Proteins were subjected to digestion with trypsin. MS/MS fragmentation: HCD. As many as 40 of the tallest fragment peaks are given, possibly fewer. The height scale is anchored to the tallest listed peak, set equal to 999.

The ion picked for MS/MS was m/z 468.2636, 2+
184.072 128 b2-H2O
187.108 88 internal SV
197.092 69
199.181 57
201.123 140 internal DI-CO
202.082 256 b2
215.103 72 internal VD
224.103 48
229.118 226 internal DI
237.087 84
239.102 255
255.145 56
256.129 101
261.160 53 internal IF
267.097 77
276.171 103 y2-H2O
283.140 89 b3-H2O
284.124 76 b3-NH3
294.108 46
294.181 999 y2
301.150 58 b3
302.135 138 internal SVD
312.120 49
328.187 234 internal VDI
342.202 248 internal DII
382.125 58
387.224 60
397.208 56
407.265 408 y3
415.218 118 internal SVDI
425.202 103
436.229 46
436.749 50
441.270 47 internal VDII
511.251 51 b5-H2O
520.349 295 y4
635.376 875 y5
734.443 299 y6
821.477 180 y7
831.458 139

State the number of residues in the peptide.
8 residues long.

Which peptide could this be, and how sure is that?
1. NSVDIIFK, probability 99%

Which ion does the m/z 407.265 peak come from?
The signal at m/z 407.265 corresponds to y3, namely the last 3 residues (IFK), charge 1+.

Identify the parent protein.
Adenylosuccinate lyase (purB, Q8KDQ6), residues 423 to 430.